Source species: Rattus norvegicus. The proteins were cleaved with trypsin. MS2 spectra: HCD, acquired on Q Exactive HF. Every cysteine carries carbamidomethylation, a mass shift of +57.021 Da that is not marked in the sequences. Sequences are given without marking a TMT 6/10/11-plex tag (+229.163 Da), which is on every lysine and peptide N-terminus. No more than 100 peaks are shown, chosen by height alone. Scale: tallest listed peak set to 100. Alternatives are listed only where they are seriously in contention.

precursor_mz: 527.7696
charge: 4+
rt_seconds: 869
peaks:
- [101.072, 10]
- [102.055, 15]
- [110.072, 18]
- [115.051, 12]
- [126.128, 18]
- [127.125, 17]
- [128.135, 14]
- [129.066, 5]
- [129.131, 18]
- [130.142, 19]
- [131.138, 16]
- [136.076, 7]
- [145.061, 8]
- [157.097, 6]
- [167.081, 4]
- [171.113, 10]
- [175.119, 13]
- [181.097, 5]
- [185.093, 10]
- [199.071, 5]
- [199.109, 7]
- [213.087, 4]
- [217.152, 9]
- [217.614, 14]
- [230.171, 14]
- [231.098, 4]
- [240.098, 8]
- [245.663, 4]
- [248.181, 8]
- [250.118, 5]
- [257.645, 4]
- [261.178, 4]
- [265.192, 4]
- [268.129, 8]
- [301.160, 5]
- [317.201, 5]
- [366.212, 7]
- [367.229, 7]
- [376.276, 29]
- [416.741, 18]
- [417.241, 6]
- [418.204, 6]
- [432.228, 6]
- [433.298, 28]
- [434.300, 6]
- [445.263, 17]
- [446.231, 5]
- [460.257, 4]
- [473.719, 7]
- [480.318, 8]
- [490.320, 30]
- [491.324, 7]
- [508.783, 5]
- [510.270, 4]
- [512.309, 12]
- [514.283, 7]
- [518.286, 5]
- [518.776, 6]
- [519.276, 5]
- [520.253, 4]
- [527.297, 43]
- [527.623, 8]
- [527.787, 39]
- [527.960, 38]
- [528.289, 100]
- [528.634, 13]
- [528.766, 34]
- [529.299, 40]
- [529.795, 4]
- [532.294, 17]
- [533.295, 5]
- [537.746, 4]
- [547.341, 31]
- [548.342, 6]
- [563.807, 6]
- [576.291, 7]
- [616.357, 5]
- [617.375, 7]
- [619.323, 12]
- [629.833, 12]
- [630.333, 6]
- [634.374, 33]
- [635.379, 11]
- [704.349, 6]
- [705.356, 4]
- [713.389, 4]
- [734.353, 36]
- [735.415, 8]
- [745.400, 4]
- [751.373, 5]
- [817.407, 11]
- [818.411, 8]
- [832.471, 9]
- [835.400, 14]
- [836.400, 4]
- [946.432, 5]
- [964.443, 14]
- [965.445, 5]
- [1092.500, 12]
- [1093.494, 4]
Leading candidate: SQSSDTEQPSPTSGGGK
Match probability: 99%
Lower-ranked matches: -
Theoretical neutral mass: 2107.0435 Da | Matched intensity: 52% | Bond coverage: 16 of 16 | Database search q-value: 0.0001 | Precursor neutral mass: 2107.049 Da | Residues whose order the peaks leave open: none
Fragment ions: 734.353 [b5+], 634.374 [y5+], 547.341 [y4+], 490.320 [y3+], 376.276 [y1+], 433.298 [y2+], 130.142 [reporter ion], 126.128 [reporter ion], 416.741 [y7++], 129.131 [reporter ion], 532.294 [b3+], 445.263 [b2+], 127.125 [reporter ion], 131.138 [reporter ion], 102.055 [Imm-E], 128.135 [reporter ion], 835.400 [b6+], 964.443 [b7+], 230.171 [tag ion], 115.051 [int(GG)], 1092.500 [b8+], 619.323 [b4+], 635.379 [y5+ M+1], 101.072 [Imm-Q], 185.093 [int(PS)], 171.113 [int(PT-CO)], 832.471 [y7+], 217.152 [y2++], 735.415 [y6+], 145.061 [int(SG)], 491.324 [y3+ M+1], 514.283 [b3-H2O+], 199.109 [int(PT)], 157.097 [int(PS-CO)], 417.241 [y7++ M+1], 563.807 [y10-H2O++], 548.342 [y4+ M+1], 434.300 [y2+ M+1], 181.097 [int(PT-H2O)], 508.783 [y9++], 317.201 [b1+], 533.295 [b3+ M+1], 946.432 [b7-H2O+], 616.357 [y5-H2O+], 965.445 [b7+ M+1], 213.087 [int(TE-H2O)], 836.400 [b6+ M+1], 1093.494 [b8+ M+1], 231.098 [int(TE)], 460.257 [y8++], 245.663 [y3++], 167.081 [int(PS-H2O)]